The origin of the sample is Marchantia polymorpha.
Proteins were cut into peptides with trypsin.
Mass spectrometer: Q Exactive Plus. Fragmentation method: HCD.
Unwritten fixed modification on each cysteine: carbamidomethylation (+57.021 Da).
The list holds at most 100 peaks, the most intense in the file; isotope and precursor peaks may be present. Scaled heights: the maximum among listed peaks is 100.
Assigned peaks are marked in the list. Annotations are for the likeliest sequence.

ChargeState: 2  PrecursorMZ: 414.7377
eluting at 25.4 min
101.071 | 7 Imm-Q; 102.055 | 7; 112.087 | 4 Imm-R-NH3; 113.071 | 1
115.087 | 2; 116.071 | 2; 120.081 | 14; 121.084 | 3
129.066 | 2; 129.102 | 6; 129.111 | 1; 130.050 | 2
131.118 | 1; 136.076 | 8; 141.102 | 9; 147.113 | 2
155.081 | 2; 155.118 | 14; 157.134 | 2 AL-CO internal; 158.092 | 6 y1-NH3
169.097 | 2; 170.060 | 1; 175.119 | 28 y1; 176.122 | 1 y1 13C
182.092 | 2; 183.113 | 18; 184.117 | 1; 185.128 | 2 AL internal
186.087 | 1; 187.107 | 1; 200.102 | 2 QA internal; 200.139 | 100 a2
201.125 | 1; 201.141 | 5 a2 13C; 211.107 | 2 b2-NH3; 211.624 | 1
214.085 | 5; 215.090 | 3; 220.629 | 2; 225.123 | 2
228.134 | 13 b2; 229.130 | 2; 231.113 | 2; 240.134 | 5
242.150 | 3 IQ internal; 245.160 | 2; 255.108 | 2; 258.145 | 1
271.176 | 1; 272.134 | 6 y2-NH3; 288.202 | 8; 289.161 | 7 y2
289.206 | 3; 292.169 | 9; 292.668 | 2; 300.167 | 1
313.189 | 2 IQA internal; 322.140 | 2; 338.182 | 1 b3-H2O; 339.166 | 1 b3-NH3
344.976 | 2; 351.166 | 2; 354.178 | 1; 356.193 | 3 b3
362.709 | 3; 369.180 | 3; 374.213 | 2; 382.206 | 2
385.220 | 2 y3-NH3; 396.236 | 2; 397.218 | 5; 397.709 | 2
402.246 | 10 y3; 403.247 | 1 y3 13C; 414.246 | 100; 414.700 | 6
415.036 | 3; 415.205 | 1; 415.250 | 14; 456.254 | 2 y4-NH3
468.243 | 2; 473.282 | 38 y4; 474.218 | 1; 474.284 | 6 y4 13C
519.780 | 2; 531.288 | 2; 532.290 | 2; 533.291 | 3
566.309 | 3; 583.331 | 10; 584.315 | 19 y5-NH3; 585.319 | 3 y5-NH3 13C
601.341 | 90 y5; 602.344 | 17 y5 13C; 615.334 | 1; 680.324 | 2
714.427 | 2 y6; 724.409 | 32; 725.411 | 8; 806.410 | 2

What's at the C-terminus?
The residue is arginine (R).

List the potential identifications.
1. NIQALNR, 0.99

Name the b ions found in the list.
b2 and b3.